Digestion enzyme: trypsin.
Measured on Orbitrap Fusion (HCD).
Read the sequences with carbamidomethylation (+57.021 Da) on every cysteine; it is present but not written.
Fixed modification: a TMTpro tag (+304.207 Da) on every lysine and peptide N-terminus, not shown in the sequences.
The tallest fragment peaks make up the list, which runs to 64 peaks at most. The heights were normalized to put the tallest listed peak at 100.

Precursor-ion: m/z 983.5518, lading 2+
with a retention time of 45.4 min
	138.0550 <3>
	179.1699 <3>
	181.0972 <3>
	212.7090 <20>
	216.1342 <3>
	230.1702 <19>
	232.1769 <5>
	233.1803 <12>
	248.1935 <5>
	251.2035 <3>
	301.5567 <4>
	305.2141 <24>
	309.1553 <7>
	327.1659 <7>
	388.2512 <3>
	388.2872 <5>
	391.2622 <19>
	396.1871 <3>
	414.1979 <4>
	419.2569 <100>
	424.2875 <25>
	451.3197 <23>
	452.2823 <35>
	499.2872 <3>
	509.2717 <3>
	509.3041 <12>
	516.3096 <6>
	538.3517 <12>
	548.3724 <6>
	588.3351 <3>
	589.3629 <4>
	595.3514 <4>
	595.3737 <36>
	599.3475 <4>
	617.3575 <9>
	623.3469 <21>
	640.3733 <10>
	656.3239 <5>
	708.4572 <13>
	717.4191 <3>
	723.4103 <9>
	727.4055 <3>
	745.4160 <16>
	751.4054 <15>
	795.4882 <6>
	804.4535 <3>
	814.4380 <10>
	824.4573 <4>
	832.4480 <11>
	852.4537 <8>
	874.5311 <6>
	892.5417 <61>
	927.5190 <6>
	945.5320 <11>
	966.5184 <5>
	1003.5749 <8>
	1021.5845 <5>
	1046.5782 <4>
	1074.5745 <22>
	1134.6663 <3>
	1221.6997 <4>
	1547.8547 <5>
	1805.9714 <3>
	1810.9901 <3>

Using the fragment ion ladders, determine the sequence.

The precursor sits at m/z 983.5518 with charge 2+, so the neutral mass is 1965.089 Da.

y series (read from the C-terminus; start 19.018, water plus a proton):
y1 451.3197: +432.3019 = K(+304.21)
y2 538.3517: +87.0320 = S
y3 595.3737: +57.0220 = G
y4 708.4572: +113.0835 = L/I
y5 795.4882: +87.0310 = S
y6 892.5417: +97.0535 = P
y7 1021.5845: +129.0428 = E
y8 1134.6663: +113.0818 = L/I
y9 1221.6997: +87.0334 = S
y? 1547.8547: +326.1550 = a gap, left open
Step from the final y ion to the whole peptide (MH+): 418.24 = N with the terminal +304.21

b-ion ladder, read starting at the N-terminus, from a single proton (1.007):
b1 419.2569: +418.2496 = N with the terminal +304.21
b2 516.3096: +97.0527 = P
b3 617.3575: +101.0479 = T
b4 745.4160: +128.0585 = Q
b5 832.4480: +87.0320 = S
b6 945.5320: +113.0840 = L/I
b7 1074.5745: +129.0425 = E

Match = NPTQSLEPSIGSK, mass (calc.) = 1965.103 Da. Note that the steps do not separate L from I.

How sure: very likely
Assigned peaks: cleaved tag (305.2141), internal PTQ-H2O (309.1553), internal PTQ (327.1659), a1 (391.2622), internal PTQS (414.1979), b1 (419.2569), y1 (451.3197), b2-NH3 (499.2872), b2 (516.3096), y2 (538.3517), a3 (589.3629), y3 (595.3737), b3-H2O (599.3475), b3 (617.3575), internal PTQSLE (656.3239), y4 (708.4572), a4 (717.4191), b4-H2O (727.4055), b4 (745.4160), y5 (795.4882), a5 (804.4535), b5-H2O (814.4380), b5 (832.4480), y6-H2O (874.5311), y6 (892.5417), b6-H2O (927.5190), b6 (945.5320), y7-H2O (1003.5749), y7 (1021.5845), a7 (1046.5782), b7 (1074.5745), y8 (1134.6663), y9 (1221.6997), y12 (1547.8547)